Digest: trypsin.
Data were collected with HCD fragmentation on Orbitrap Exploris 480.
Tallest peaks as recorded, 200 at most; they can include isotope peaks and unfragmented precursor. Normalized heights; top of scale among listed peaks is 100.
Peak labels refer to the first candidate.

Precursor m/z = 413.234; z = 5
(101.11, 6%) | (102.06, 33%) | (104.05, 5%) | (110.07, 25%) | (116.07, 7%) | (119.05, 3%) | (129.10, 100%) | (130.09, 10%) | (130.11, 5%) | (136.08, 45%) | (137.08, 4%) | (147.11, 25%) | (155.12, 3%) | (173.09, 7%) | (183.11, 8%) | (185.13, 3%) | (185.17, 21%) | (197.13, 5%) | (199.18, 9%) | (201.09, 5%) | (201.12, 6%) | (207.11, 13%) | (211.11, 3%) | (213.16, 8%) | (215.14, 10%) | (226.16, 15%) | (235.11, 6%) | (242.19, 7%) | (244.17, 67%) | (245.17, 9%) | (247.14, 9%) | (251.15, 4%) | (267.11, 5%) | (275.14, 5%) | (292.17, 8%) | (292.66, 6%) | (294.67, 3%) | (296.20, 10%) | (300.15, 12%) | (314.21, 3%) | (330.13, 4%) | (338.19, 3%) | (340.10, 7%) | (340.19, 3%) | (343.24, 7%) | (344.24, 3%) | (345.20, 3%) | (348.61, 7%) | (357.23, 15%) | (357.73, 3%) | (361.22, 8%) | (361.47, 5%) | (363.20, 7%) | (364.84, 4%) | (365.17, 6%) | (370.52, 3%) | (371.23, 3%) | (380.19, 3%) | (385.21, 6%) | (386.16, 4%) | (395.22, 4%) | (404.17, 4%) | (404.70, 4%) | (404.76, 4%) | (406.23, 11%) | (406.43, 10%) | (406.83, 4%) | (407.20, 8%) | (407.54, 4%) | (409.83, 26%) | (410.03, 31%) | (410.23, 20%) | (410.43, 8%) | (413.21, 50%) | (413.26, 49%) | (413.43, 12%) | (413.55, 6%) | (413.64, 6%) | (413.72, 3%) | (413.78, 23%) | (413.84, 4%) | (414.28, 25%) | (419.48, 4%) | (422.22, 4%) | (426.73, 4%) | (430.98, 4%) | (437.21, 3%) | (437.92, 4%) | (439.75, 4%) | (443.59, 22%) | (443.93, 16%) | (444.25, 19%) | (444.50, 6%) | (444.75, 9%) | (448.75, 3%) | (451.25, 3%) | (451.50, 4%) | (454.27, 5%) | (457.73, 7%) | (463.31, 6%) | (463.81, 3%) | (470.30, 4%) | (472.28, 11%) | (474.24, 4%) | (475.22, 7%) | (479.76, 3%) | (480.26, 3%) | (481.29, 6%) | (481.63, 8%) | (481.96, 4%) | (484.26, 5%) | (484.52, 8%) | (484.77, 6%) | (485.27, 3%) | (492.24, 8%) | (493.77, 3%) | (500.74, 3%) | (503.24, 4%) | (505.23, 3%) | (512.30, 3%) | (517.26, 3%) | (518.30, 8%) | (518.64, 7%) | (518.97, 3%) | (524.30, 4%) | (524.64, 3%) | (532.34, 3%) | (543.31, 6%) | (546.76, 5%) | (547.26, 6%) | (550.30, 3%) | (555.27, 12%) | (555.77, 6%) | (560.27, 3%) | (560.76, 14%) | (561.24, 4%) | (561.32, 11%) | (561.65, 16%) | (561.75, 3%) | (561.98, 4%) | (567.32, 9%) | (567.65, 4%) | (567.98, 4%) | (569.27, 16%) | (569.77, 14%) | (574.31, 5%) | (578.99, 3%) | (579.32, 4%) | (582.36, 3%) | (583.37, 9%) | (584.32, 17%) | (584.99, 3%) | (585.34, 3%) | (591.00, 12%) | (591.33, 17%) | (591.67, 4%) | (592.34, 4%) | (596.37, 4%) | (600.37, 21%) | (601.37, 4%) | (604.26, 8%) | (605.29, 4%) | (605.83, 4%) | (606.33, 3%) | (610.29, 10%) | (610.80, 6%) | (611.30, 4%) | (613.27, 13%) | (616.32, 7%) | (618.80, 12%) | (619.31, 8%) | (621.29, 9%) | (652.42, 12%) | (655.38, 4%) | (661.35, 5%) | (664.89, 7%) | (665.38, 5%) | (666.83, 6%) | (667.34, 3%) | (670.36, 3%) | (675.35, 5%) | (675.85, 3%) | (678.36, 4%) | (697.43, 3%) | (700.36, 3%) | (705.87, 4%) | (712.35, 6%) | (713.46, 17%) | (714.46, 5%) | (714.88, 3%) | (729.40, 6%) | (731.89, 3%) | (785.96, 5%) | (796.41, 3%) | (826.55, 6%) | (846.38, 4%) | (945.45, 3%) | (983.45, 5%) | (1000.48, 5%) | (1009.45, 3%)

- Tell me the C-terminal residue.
  The residue is lysine (K).

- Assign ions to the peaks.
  [(147.11, "y1"), (244.17, "y2"), (343.24, "y3"), (472.28, "y4"), (600.37, "y5"), (713.46, "y6"), (357.23, "y6++"), (826.55, "y7"), (463.31, "y8++"), (664.89, "y11++"), (443.59, "y11+++"), (481.29, "y12+++"), (785.96, "y13++"), (524.30, "y13+++"), (567.32, "y14+++"), (591.00, "y15+++"), (292.17, "b2"), (363.20, "b3"), (492.24, "b4"), (621.29, "b5"), (1000.48, "b8"), (500.74, "b8++"), (569.27, "b9++"), (618.80, "b10++"), (675.35, "b11++"), (731.89, "b12++"), (129.10, "y1-H2O"), (130.09, "y1-NH3"), (226.16, "y2-H2O"), (454.27, "y4-H2O"), (582.36, "y5-H2O"), (404.76, "y7-H2O++"), (275.14, "b2-NH3"), (345.20, "b3-H2O"), (474.24, "b4-H2O"), (475.22, "b4-NH3"), (604.26, "b5-NH3"), (983.45, "b8-NH3"), (560.27, "b9-H2O++"), (560.76, "b9-NH3++"), (610.29, "b10-NH3++"), (666.83, "b11-NH3++"), (101.11, "a1"), (409.83, "p-NH3^5"), (173.09, "internal-AE-CO"), (185.17, "internal-VI-CO"), (197.13, "internal-VP"), (201.09, "internal-AE"), (207.11, "internal-YA-CO"), (213.16, "internal-VI"), (235.11, "internal-YA"), (242.19, "internal-IK"), (251.15, "internal-IH"), (267.11, "internal-HE"), (330.13, "internal-AEE"), (386.16, "internal-HEH-H2O"), (404.17, "internal-HEH"), (470.30, "internal-IKEV"), (503.24, "internal-HEHV"), (102.06, "imm(E)"), (110.07, "imm(H)"), (136.08, "imm(Y)"), (130.11, "y1-H2O isotope"), (137.08, "imm(Y) isotope"), (245.17, "y2 isotope"), (344.24, "y3 isotope"), (357.73, "y6++ isotope"), (410.03, "p-NH3^5 isotope"), (410.23, "p-NH3^5 2nd isotope"), (410.43, "p-NH3^5 3rd isotope"), (443.93, "y11+++ isotope"), (463.81, "y8++ isotope"), (481.63, "y12+++ isotope"), (481.96, "y12+++ 2nd isotope"), (524.64, "y13+++ isotope"), (567.65, "y14+++ isotope"), (567.98, "y14+++ 2nd isotope"), (569.77, "b9++ isotope"), (591.33, "y15+++ isotope"), (601.37, "y5 isotope"), (610.80, "b10-NH3++ isotope"), (611.30, "b10-NH3++ 2nd isotope"), (619.31, "b10++ isotope"), (665.38, "y11++ isotope"), (667.34, "b11-NH3++ isotope"), (675.85, "b11++ isotope"), (714.46, "y6 isotope")]

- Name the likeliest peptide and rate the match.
  1) KYAEEIHEHVIIKEVPK: confident